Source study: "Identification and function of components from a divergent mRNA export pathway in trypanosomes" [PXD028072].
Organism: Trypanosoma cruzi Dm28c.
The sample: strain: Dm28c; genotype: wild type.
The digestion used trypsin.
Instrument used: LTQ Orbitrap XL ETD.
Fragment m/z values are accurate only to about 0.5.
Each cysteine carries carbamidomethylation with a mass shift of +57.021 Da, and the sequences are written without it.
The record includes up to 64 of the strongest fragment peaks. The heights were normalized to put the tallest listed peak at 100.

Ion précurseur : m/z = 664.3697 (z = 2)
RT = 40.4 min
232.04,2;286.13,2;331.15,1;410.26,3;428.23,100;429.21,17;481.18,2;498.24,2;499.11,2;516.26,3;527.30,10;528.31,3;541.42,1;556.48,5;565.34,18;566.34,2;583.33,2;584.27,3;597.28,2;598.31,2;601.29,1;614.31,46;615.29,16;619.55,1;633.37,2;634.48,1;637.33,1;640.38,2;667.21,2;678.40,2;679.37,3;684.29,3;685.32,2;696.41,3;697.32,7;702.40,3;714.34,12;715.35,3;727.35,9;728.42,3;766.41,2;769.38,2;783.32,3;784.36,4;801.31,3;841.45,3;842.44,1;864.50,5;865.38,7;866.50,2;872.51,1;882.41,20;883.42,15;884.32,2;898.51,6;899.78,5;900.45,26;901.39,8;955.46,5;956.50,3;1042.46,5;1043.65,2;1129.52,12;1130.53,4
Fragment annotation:
y4	428.23
y6	614.31
b10	900.45
b10-H2O	882.41
y12²⁺	565.34
y4 isotope	429.21
y6 isotope	615.29
y12	1129.52
b8	714.34
y5	527.30
y7	727.35
b10 isotope	901.39
b8-NH3	697.32
y9	898.51
y10	955.46
y11	1042.46
b9-NH3	784.36
y12 isotope	1130.53
b9	801.31
y5 isotope	528.31
y8	841.45
b9-H2O	783.32
b7-NH3	584.27
b8-H2O	696.41
y7 isotope	728.42
y10 isotope	956.50
y4-H2O	410.26
b8 isotope	715.35
y6-NH3	597.28
y11 isotope	1043.65
b7	601.29
y8 isotope	842.44
y3	331.15
Putative IDs:
#1 VVSSGGNISVPVGR	0.99
PTMs: none
Formula: C56H98N18O19
Monoisotopic mass: 1326.7256 Da
Share of listed intensity explained: 80%
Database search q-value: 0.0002